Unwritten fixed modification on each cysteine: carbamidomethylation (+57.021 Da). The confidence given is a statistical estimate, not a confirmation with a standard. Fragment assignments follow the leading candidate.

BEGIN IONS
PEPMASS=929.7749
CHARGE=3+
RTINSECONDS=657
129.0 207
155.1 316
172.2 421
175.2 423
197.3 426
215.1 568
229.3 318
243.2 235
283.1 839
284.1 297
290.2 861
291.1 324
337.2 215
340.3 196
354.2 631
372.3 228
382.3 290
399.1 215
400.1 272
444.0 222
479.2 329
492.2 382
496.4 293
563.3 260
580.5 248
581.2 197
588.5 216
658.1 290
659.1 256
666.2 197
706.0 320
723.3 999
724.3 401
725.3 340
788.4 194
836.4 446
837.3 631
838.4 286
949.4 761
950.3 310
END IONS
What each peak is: 175.2 y(1) | 215.1 a(2) | 243.2 b(2) | 290.2 y(2) | 354.2 b(3)-H2O | 372.3 b(3) | 492.2 y(4) | 563.3 y(5) | 580.5 b(10)^2 | 723.3 y(6) | 724.3 y(6) 13C | 836.4 y(7) | 949.4 y(8) | 950.3 y(8) 13C
Assignment: EIEAENKESEALGGPGQVLICASDDR, probability 0.90
Theoretical neutral mass: 2786.3029 Da | Precursor error: +0.0 ppm | Backbone bonds with an ion: 10 of 25 | Neutral mass: 2786.303 Da

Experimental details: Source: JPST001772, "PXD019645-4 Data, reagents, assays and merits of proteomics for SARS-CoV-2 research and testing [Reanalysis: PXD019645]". Cell lysates digested, fractionated, analysed by LC-MS/MS on an Orbitrap Fusion Lumos. The proteins had been digested by trypsin. What were the spectra measured on? Orbitrap Fusion Lumos. Fragment masses are of low resolution, good to about 0.5 m/z.